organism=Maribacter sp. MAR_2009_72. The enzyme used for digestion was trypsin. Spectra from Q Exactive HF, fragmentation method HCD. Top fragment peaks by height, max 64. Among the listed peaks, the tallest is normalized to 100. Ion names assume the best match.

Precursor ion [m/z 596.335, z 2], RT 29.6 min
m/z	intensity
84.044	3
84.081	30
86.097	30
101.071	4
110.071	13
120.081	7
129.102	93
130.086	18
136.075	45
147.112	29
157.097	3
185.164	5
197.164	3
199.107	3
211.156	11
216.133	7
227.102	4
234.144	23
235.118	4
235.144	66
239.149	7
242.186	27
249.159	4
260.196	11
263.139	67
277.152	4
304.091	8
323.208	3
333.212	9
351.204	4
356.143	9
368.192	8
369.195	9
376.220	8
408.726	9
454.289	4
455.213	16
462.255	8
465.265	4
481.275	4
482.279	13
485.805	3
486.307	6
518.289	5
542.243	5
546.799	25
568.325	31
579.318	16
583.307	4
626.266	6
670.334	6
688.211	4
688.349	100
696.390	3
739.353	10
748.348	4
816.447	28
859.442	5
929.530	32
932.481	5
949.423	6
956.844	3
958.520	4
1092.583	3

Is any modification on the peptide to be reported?
No.

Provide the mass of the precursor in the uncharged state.
1190.655 Da, the result of (m/z minus 1.00728) times 2.

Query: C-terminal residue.
K = lysine.

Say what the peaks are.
{"147.11": "y1", "234.14": "y2", "333.21": "y3", "462.26": "y4", "688.35": "y6", "816.45": "y7", "408.73": "y7²⁺", "929.53": "y8", "465.27": "y8²⁺", "1092.58": "y9", "546.80": "y9²⁺", "263.14": "b2", "376.22": "b3", "958.52": "b8", "129.10": "y1-H2O", "130.09": "y1-NH3", "216.13": "y2-H2O", "670.33": "y6-H2O", "486.31": "b4-H2O", "235.14": "a2", "199.11": "internal-PE-CO", "227.10": "internal-PE", "242.19": "internal-LK", "249.16": "internal-YL-CO", "277.15": "internal-YL", "356.14": "internal-PEE", "455.21": "internal-PEEV", "542.24": "internal-PEEVS", "84.04": "imm E-H2O", "84.08": "imm K-NH3", "86.10": "imm L/I", "136.08": "imm Y"}

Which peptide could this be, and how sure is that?
#1 VYLKPEEVSK, probability 0.99